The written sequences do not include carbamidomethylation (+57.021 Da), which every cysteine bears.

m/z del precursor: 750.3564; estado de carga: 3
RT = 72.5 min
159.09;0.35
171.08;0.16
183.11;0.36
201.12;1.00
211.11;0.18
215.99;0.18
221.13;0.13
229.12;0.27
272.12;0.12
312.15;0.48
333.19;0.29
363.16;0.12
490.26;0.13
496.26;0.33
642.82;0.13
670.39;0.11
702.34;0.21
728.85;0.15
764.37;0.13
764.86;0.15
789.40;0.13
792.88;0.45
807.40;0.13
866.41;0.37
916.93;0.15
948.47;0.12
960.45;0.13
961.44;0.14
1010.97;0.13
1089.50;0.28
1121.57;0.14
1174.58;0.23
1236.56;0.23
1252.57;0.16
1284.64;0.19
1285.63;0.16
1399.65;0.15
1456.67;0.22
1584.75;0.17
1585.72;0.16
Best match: EVTSTFGAGDYASRPVDYWK [near certain, 99%]
Theoretical neutral mass: 2248.0437 Da; Precursor mass error: +1.6 ppm; Matched intensity: 66%; Backbone bonds with an ion: 13 of 19; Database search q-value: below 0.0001; Source protein: Serine hydrolase (IGS65_003695, A0AAX1K4A0); Residues: 242-261; Precursor neutral mass: 2248.047 Da
Annotation: y2 333.19, y3 496.26, y6 807.40, y9 1121.57, y10 1284.64, y10^2+ 642.82, y11 1399.65, y12 1456.67, y12^2+ 728.85, y13^2+ 764.37, y14 1584.75, y14^2+ 792.88, y15^2+ 866.41, y16^2+ 916.93, y17^2+ 960.45, y18^2+ 1010.97, b2 229.12, y6-18 789.40, b2-18 211.11, b3-18 312.15, a2 201.12, imm(W) 159.09, y13^2+ isotope 764.86

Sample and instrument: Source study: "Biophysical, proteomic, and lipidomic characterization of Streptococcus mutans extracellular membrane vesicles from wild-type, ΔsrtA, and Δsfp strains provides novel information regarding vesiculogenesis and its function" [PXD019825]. Source organism: Streptococcus mutans serotype C. Streptococcus mutans wild type and deletion mutants of sortase A and the 4'-phosphopantetheinyl transferase Sfp were compared. These runs are the proteomes of cytoplasmic membrane preparations from each strain. The design tests how the gene deletions change the membrane proteome. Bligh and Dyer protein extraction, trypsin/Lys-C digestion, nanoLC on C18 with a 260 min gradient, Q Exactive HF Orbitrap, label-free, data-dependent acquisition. The sample: material: cytoplasmic membrane; medium: Terleckyj defined medium; genotype: wild type. Protein cleavage by trypsin. Which instrument? Q Exactive HF.